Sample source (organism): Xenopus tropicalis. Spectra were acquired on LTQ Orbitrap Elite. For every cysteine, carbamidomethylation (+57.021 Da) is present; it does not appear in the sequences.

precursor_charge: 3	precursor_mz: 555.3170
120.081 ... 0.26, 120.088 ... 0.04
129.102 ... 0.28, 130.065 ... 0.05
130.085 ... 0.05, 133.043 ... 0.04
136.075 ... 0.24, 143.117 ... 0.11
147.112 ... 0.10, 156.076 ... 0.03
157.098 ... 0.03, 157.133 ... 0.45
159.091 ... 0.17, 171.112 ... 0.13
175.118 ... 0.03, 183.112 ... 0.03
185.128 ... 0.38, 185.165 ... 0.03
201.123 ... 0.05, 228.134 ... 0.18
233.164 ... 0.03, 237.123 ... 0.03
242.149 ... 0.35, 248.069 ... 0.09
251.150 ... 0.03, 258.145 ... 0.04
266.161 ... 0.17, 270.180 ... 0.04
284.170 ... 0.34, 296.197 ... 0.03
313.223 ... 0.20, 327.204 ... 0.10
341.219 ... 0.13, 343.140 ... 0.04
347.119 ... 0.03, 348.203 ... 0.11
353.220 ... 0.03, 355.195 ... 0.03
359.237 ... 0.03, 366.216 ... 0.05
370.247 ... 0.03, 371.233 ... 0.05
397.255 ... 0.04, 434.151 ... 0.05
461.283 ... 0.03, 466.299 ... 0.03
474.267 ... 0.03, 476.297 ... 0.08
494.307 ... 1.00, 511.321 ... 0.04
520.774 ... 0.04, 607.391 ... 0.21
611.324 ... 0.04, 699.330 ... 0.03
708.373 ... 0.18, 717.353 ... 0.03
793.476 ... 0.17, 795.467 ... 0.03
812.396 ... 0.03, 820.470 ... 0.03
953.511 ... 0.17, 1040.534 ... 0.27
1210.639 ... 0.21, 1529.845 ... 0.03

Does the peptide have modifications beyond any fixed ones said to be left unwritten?
No reportable modification.

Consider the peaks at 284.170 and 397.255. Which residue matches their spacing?
With a residue mass of 113.084, leucine or isoleucine (L/I) matches the gap of 113.085.

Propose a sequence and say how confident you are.
1) LAGVIGLSCWLPLHK (0.99)

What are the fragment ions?
y1-H2O 129.102
y1-NH3 130.085
Imm-C(cam) 133.043
internal IG-CO 143.117
y1 147.112
internal GV 157.098
a2 157.133
Imm-W 159.091
internal IG 171.112
internal LS-H2O 183.112
b2 185.128
internal LS 201.123
internal AGV 228.134
b3 242.149
internal SC 248.069
internal LH 251.150
internal GLS 258.145
y2-H2O 266.161
internal GVI 270.180
y2 284.170
a4 313.223
internal GVIG 327.204
b4 341.219
internal CW 347.119
internal PLH 348.203
internal IGLS 371.233
y3 397.255
internal SCW 434.151
internal LPLH 461.283
y4-H2O 476.297
y4 494.307
b6 511.321
y8++ 520.774
y5 607.391
y6 793.476
y7 953.511
y8 1040.534
y10 1210.639

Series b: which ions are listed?
b2, b3, b4 and b6.

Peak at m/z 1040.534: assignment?
The peak at m/z 1040.534 is assigned to y8, which represents the last 8 residues (SCWLPLHK), charge 1+.